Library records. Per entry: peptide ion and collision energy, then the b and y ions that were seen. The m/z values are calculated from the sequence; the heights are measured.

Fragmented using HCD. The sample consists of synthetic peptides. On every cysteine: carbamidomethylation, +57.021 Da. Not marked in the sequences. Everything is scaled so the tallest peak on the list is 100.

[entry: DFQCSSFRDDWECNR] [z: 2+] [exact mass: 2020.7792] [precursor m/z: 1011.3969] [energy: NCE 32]
m/e        norm. int. annotation
175.119    14         y(1)+
263.103    5          b(2)+
289.162    5          y(2)+
391.161    5          b(3)+
449.193    20         y(3)+
551.192    4          b(4)+
575.738    2          y(8)++
578.235    6          y(4)+
649.273    3          y(9)++
692.789    4          y(10)++
736.305    4          y(11)++
764.314    65         y(5)+
816.320    2          y(12)++
872.324    1          b(7)+
879.341    20         y(6)+
880.349    7          y(13)++
953.883    100        y(14)++
994.368    13         y(7)+
1028.425   6          b(8)+
1143.452   20         b(9)+
1258.479   39         b(10)+
1444.559   4          b(11)+
1573.601   10         b(12)+
1733.632   2          b(13)+
1847.675   3          b(14)+

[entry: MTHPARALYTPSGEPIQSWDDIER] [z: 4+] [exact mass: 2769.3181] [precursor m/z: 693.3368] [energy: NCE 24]
m/e        norm. int. annotation
175.119    6          y(1)+
304.162    4          y(2)+
370.154    4          b(3)+
417.193    4          y(6)++
417.246    3          y(3)+
460.709    3          y(7)++
504.914    5          b(14)+++
521.269    4          b(9)++
524.738    5          y(8)++
532.273    9          y(4)+
537.265    8          b(15)+++
571.792    7          b(10)++
574.959    2          b(16)+++
617.645    3          b(17)+++
629.807    15         y(10)++
646.656    4          b(18)+++
647.299    19         y(5)+
663.835    6          b(12)++
692.346    9          b(13)++
694.328    6          y(11)++
694.345    6          b(6)+
756.867    100        b(14)++
765.382    4          b(7)+
805.393    13         b(15)++
833.379    19         y(6)+
861.935    19         b(16)++
865.405    3          y(15)++
880.433    3          y(23)+++
920.411    36         y(7)+
925.965    10         b(17)++
969.481    6          b(18)++
1041.530   6          b(9)+
1048.469   21         y(8)+
1142.578   7          b(10)+

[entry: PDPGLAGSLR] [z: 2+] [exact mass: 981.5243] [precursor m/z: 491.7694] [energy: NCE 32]
m/e        norm. int. annotation
175.119    7          y(1)+
213.087    35         b(2)+
288.203    1          y(2)+
367.161    3          b(4)+
375.235    2          y(3)+
385.730    100        y(8)++
432.257    21         y(4)+
443.243    4          y(9)++
480.245    2          b(5)+
503.294    38         y(5)+
551.282    1          b(6)+
616.378    14         y(6)+
673.399    36         y(7)+
770.452    98         y(8)+
885.479    11         y(9)+

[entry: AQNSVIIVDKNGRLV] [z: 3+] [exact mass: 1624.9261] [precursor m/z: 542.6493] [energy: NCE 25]
m/e        norm. int. annotation
118.086    2          y(1)+
200.103    28         b(2)+
314.146    3          b(3)+
343.719    2          y(6)++
387.271    1          y(3)+
401.178    1          b(4)+
401.233    1          y(7)++
444.293    1          y(4)+
450.767    2          y(8)++
500.246    1          b(5)+
507.309    7          y(9)++
558.336    2          y(5)+
563.851    12         y(10)++
613.385    9          y(11)++
656.901    19         y(12)++
686.431    2          y(6)+
713.922    100        y(13)++
754.931    1          b(14)++
777.952    2          y(14)++
801.458    2          y(7)+
900.526    2          y(8)+
1013.610   2          y(9)+
1126.694   1          y(10)+

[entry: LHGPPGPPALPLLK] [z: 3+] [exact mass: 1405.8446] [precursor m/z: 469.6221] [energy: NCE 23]
m/e        norm. int. annotation
147.113    3          y(1)+
187.144    1          y(3)++
235.670    1          y(4)++
251.150    4          b(2)+
260.197    2          y(2)+
280.153    4          b(6)++
308.172    2          b(3)+
328.679    16         b(7)++
376.257    5          y(7)++
377.206    6          b(8)++
405.224    2          b(4)+
412.724    5          b(9)++
424.784    41         y(8)++
469.266    50         b(10)++
470.334    5          y(4)+
559.299    100        b(6)+
578.858    1          y(12)++
583.418    3          y(5)+
654.455    6          y(6)+
656.352    2          b(7)+
751.508    73         y(7)+
753.404    1          b(8)+
824.441    3          b(9)+
848.560    1          y(8)+
905.582    1          y(9)+

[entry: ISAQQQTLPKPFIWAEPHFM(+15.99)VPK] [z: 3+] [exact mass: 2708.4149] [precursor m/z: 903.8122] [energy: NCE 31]
m/e        norm. int. annotation
147.113    14         y(1)+
201.123    29         b(2)+
244.166    49         y(2)+
400.219    18         b(4)+
436.228    38         y(7)++
528.278    16         b(5)+
629.308    12         y(10)++
637.338    16         y(5)+
757.384    12         b(7)+
774.397    10         y(6)+
807.911    35         y(13)++
870.468    14         b(8)+
871.449    100        y(7)+
871.958    13         y(14)++
920.484    66         y(15)++
977.026    12         y(16)++
1000.492   29         y(8)+
1027.550   18         y(17)++
1071.529   33         y(9)+
1155.609   11         y(19)++
1255.157   10         y(21)++
1257.609   35         y(10)+
1370.693   12         y(11)+
1452.821   10         b(13)+
1614.814   31         y(13)+
1839.961   11         y(15)+

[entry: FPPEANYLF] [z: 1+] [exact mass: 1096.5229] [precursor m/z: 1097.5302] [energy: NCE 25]
m/e        norm. int. annotation
166.086    1          y(1)+
245.128    18         b(2)+
342.181    3          b(3)+
471.224    16         b(4)+
542.261    28         b(5)+
656.304    26         b(6)+
819.367    64         b(7)+
853.409    35         y(7)+
932.451    100        b(8)+
950.462    72         y(8)+

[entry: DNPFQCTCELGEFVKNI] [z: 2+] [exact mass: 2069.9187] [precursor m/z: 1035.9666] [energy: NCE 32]
m/e        norm. int. annotation
230.077    75         b(2)+
246.145    22         y(2)+
327.130    35         b(3)+
374.240    100        y(3)+
473.308    20         y(4)+
474.198    18         b(4)+
602.257    14         b(5)+
620.377    25         y(5)+
749.419    8          y(6)+
762.288    7          b(6)+
806.441    37         y(7)+
919.525    15         y(8)+
921.432    45         y(15)++
1048.567   8          y(9)+
1208.598   13         y(10)+
1309.646   18         y(11)+

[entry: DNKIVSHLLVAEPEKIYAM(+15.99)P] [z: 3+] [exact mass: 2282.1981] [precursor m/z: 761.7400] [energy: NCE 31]
m/e        norm. int. annotation
116.071    100        y(1)+
230.077    16         b(2)+
263.106    24         y(2)+
358.172    12         b(3)+
397.711    72         b(7)++
454.253    70         b(8)++
471.256    17         b(4)+
482.744    14         y(8)++
510.795    68         b(9)++
547.265    11         y(9)++
560.330    30         b(10)++
595.848    23         b(11)++
660.370    27         b(12)++
738.385    10         y(6)+
794.416    28         b(7)+
867.428    11         y(7)+
894.007    14         b(16)++
907.500    22         b(8)+
964.481    61         y(8)+
1011.057   19         b(18)++
1020.584   27         b(9)+
1084.575   19         b(19)++
1119.652   28         b(10)+
1164.561   13         y(10)+
1319.732   23         b(12)+

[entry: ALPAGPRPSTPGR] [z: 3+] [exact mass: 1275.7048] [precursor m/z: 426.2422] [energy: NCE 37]
m/e        norm. int. annotation
165.100    1          y(3)++
175.119    15         y(1)+
185.128    6          b(2)+
232.140    1          y(2)+
282.181    1          b(3)+
307.666    2          y(6)++
329.193    9          y(3)+
385.717    1          y(7)++
430.241    2          y(4)+
434.243    7          y(8)++
462.754    45         y(9)++
498.273    100        y(10)++
517.273    3          y(5)+
546.799    50         y(11)++
614.326    36         y(6)+
847.478    1          b(9)+

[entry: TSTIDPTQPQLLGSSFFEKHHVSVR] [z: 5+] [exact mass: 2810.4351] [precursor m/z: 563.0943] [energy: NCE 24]
m/e        norm. int. annotation
175.119    1          y(1)+
189.087    8          b(2)+
290.135    3          b(3)+
299.177    3          y(5)++
361.219    2          y(3)+
367.706    2          y(6)++
403.219    2          b(4)+
429.232    1          y(10)+++
431.754    2          y(7)++
458.242    1          y(11)+++
487.253    4          y(12)+++
506.260    9          y(13)+++
518.246    14         b(5)+
543.955    11         y(14)+++
569.809    5          y(9)++
581.649    7          y(15)+++
597.347    3          y(5)+
615.298    2          b(6)+
624.336    2          y(16)+++
643.344    6          y(10)++
656.687    100        y(17)+++
686.860    4          y(11)++
716.346    4          b(7)+
730.376    3          y(12)++
734.406    2          y(6)+
758.886    21         y(13)++
765.406    3          y(20)+++
815.428    10         y(14)++
844.405    4          b(8)+
871.970    11         y(15)++
984.526    3          y(17)++

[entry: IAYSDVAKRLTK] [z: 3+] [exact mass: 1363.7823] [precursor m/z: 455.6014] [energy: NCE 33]
m/e        norm. int. annotation
147.113    7          y(1)+
185.128    21         b(2)+
248.160    6          y(2)+
358.742    4          y(6)++
361.245    2          y(3)+
408.277    16         y(7)++
465.790    14         y(8)++
502.780    2          b(9)++
509.306    60         y(9)++
517.346    13         y(4)+
590.838    88         y(10)++
626.356    100        y(11)++
645.441    20         y(5)+
716.478    51         y(6)+
815.546    22         y(7)+
930.573    24         y(8)+
1004.552   2          b(9)+
1017.605   45         y(9)+
1180.668   1          y(10)+